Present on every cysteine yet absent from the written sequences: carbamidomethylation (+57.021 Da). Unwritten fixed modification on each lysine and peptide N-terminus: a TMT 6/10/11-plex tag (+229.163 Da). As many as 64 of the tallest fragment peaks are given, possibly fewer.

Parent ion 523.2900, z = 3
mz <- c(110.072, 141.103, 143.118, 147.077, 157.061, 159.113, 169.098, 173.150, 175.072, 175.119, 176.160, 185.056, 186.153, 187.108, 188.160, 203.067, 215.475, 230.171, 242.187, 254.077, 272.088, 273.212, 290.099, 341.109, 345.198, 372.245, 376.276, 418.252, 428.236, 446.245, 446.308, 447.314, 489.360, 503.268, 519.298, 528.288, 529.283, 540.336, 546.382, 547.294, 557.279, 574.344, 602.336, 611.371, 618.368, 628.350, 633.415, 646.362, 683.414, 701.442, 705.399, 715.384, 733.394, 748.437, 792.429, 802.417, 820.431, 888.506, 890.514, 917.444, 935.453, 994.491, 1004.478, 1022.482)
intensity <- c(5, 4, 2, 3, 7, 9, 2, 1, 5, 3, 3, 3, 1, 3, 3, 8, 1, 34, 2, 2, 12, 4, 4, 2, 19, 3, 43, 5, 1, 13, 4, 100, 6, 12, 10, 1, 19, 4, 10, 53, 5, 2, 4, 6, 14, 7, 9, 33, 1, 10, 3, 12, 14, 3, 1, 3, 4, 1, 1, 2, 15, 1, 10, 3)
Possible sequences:
#1 DTTVSSDSVAK (90%)
Modified residues: only the fixed ones
Formula: C60[13C]8H116N14[15N]2O25
Calculated mass: 1566.8507 Da
Explained intensity: 84%
Source protein: Titin (Ttn, A2ASS6)
Location: 34649-34659
Species: Mus musculus
Measured neutral mass: 1566.848 Da
Assigned peaks: 147.077 SS-CO internal, 157.061 SS-H2O internal, 159.113 VS-CO internal, 169.098 VS-H2O internal, 175.072 SS internal, 185.056 SD-H2O internal, 187.108 VS internal, 203.067 SD internal, 230.171 intact tag, 272.088 SSD-H2O internal, 290.099 SSD internal, 345.198 b1, 376.276 y1, 418.252 a2, 428.236 b2-H2O, 446.245 b2, 447.314 y2, 519.298 a3, 529.283 b3-H2O, 546.382 y3, 547.294 b3, 618.368 a4, 628.350 b4-H2O, 633.415 y4, 646.362 b4, 705.399 a5, 715.384 b5-H2O, 733.394 b5, 748.437 y5, 792.429 a6, 802.417 b6-H2O, 820.431 b6, 917.444 b7-H2O, 935.453 b7, 994.491 a8, 1004.478 b8-H2O, 1022.482 b8

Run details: Organism: Mus musculus. Experimental condition: material: skeletal muscle. Enzyme used for proteolysis: trypsin. The mass spectrometer was Q Exactive HF.